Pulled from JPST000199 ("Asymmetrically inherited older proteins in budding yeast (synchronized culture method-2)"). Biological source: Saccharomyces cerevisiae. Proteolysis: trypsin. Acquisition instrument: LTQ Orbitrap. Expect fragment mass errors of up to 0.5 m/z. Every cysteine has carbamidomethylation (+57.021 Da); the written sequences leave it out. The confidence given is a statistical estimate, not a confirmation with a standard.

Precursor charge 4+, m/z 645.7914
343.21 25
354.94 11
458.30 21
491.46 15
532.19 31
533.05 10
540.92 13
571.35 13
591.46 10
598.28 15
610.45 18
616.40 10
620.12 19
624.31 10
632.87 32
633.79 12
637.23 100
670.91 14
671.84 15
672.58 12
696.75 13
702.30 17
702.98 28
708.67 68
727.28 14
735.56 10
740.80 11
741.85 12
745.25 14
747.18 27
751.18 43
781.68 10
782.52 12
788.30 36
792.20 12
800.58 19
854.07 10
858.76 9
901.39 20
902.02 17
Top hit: SNQKPSHSDEQFDQEDHIDAPR
Certainty: fairly high
Mods: none
Mass error: +3.6 ppm
Backbone bonds with an ion: 8 of 21
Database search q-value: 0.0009
From protein: Target of rapamycin complex 1 subunit TCO89 (TCO89, Q08921)
Location: 327-348
Observed mass: 2579.136 Da
Order not fixed by the main ion series: S1-H7, S8-D9, E10-Q11, Q14-D16, I18-D19, A20-R22
Fragment ions: y3 (343.21); y5 (571.35); y6²⁺ (354.94); y9²⁺ (540.92); y10²⁺ (598.28); y11²⁺ (671.84); y13²⁺ (800.58); y15²⁺ (901.39); b9²⁺ (491.46); b11²⁺ (620.12); b6-H2O (624.31); b13-H2O²⁺ (741.85); y4 or b4 (458.30); y18³⁺ or b18³⁺ (708.67); b13²⁺ or y19³⁺ (751.18)